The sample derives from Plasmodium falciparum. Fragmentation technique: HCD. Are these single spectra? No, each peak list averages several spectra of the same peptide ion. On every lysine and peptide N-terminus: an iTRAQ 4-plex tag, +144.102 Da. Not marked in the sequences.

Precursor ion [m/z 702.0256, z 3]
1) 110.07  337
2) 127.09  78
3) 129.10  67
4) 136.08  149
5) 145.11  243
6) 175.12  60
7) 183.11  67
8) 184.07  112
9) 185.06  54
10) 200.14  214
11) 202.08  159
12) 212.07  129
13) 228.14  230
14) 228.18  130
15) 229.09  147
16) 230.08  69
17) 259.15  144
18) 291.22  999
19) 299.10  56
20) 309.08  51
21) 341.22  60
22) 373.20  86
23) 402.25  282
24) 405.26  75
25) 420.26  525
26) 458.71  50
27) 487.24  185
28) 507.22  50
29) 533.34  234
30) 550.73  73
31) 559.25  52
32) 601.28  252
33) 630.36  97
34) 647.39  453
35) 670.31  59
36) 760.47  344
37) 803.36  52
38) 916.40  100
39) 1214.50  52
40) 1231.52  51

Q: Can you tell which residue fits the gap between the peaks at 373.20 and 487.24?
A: The spacing of 114.04 matches asparagine (N), whose residue mass is 114.04.

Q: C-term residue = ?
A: Lysine, written K.

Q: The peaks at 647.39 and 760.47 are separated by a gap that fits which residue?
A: The observed gap, 113.08, agrees with the residue mass of leucine or isoleucine (L/I), 113.08.

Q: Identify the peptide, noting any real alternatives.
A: NNNNSNNNSNIINIEK
Estimated confidence: very strong

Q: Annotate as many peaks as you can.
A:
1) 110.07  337 ?
2) 127.09  78 ?
3) 129.10  67 ?
4) 136.08  149 ?
5) 145.11  243 cleaved tag
6) 175.12  60 ?
7) 183.11  67 ?
8) 184.07  112 internal NS-H2O
9) 185.06  54 ?
10) 200.14  214 internal NI-CO
11) 202.08  159 internal NS
12) 212.07  129 ?
13) 228.14  230 internal NI
14) 228.18  130 ?
15) 229.09  147 internal NN
16) 230.08  69 ?
17) 259.15  144 b1
18) 291.22  999 y1
19) 299.10  56 ?
20) 309.08  51 ?
21) 341.22  60 internal NII
22) 373.20  86 b2
23) 402.25  282 y2-H2O
24) 405.26  75 ?
25) 420.26  525 y2
26) 458.71  50 ?
27) 487.24  185 b3
28) 507.22  50 ?
29) 533.34  234 y3
30) 550.73  73 ?
31) 559.25  52 ?
32) 601.28  252 b4
33) 630.36  97 y4-NH3
34) 647.39  453 y4
35) 670.31  59 b5-H2O
36) 760.47  344 y5
37) 803.36  52 ?
38) 916.40  100 b7
39) 1214.50  52 b10-NH3
40) 1231.52  51 b10

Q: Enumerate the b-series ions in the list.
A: b1, b2, b3, b4, b7 and b10.

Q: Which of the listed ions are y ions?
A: y1, y2, y3, y4 and y5.